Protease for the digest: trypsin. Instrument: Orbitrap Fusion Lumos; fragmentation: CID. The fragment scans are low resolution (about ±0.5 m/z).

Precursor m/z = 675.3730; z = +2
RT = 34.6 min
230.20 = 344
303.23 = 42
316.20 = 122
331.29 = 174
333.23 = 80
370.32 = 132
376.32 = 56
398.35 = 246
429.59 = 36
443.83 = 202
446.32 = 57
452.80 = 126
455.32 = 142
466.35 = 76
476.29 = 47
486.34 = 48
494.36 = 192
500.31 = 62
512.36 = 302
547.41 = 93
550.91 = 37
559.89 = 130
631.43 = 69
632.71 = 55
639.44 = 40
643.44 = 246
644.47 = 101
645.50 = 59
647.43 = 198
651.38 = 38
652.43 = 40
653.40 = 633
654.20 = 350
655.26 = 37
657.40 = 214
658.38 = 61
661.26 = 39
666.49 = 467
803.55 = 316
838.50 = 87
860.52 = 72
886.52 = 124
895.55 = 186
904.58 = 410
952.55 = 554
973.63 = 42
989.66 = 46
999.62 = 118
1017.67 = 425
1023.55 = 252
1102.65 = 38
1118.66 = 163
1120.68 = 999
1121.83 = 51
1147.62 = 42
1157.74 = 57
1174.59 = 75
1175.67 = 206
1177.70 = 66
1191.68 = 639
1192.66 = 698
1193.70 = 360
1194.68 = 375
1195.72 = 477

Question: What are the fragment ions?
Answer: 333.23 y3 +TGR | 446.32 y4 +I | 547.41 y5 +T | 838.50 y7 +YQ | 895.55 y8 +G | 952.55 y9 +G | 1023.55 y10 +A | 398.35 b2 +[TMT6plex]-PA | 455.32 b3 +G | 512.36 b4 +G | 803.55 b6 +YQ | 904.58 b7 +T | 1017.67 b8 +I | 1118.66 b9 +T | 1175.67 b10 +G | 316.20 y3-NH3 | 494.36 b4-H2O | 886.52 b7-H2O | 999.62 b8-H2O | 1157.74 b10-H2O | 370.32 a2 | 647.43 a5 | 989.66 a8 | 1147.62 a10 | 657.40 b5-H2O or y6-H2O | 666.49 p-H2O²⁺

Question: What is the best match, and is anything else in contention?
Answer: [TMT6plex]-PAGGYQTITGR
Certainty: 99%
Competing matches: -

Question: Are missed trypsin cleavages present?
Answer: No site was missed.

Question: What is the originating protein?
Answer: E3 ubiquitin-protein ligase Praja-2 (PJA2, O43164), residues 24 to 34.

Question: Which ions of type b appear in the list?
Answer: b2, b3, b4, b6, b7, b8, b9 and b10.

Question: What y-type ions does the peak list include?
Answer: y3, y4, y5, y7, y8, y9 and y10.